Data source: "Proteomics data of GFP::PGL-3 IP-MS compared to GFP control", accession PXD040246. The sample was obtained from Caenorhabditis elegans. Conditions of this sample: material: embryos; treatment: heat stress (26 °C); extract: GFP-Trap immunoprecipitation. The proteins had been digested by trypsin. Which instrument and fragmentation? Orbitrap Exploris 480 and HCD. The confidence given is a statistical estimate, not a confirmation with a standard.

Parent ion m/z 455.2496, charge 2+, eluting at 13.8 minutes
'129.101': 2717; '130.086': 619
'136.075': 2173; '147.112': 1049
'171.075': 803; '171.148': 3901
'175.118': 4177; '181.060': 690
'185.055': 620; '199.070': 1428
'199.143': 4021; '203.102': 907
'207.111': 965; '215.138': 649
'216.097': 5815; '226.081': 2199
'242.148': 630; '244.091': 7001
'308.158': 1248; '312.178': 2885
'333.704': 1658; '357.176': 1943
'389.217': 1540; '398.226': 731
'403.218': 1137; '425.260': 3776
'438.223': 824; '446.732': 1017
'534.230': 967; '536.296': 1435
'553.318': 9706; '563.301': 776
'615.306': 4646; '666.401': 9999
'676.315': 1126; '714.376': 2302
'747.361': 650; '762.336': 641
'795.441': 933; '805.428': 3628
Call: NEIQIHR [0.99]
Calculated mass: 908.4828 Da
Precursor mass error: +2.0 ppm
Explained intensity: 59%
Organism: Caenorhabditis elegans
Precursor neutral mass: 908.485 Da
Stretches of unproven order: none
Marked peaks: {"175.118": "y1", "216.097": "a2", "226.081": "b2-18", "242.148": "int(IQ)", "244.091": "b2", "312.178": "y2", "333.704": "y5^2", "357.176": "b3", "389.217": "y6-18^2", "398.226": "y6^2", "425.260": "y3", "446.732": "precursor-17^2", "536.296": "y4-17", "553.318": "y4", "666.401": "y5", "795.441": "y6"}